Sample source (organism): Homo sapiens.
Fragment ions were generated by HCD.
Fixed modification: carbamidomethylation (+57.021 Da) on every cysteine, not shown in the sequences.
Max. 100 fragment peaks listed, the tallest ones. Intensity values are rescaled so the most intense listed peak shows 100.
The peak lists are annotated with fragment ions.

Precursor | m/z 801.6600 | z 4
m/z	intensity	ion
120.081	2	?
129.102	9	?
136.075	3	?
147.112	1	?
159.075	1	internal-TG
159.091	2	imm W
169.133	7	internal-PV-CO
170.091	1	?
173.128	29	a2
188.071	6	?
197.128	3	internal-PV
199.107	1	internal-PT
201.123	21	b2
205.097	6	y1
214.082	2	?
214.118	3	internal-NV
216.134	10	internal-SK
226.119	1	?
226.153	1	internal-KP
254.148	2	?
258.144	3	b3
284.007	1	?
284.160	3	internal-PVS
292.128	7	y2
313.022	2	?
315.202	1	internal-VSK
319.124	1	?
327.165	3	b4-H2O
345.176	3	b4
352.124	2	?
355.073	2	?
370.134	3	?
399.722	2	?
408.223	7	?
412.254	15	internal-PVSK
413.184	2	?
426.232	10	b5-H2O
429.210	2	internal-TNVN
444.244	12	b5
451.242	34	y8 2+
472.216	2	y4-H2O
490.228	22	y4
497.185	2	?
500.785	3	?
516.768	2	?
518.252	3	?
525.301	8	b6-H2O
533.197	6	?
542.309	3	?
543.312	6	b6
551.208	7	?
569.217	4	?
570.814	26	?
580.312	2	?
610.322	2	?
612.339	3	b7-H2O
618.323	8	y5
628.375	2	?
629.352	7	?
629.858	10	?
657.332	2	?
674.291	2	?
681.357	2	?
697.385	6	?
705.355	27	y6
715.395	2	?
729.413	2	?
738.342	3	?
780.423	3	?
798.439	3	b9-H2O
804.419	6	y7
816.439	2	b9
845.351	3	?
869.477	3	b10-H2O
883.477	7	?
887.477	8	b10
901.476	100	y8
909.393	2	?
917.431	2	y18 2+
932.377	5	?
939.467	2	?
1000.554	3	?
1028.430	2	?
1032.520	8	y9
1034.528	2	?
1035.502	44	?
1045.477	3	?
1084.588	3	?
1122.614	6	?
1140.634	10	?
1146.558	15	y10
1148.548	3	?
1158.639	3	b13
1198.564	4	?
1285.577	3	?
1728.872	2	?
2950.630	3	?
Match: TVGSVVSSVALTGVLSGN[Deamidated]GGTNVNMPVSKPTSW
Conf.: good
Alternative assignments: TVGSVVSSVALTGVLSGNGGTN[Deamidated]VNMPVSKPTSW (speculative)
Molecular formula: C138H227N37O48S | Explained intensity: 61% | Cleavages seen: 18 of 32 | Protein match: YTH domain-containing family protein 1 (YTHDF1, Q9BYJ9) | Taxon: Homo sapiens | Neutral mass: 3202.611 Da | Residues the ladder does not order: T1-V2, S7-V9, L11-G13, V14-L15, S16-V23, P30-T31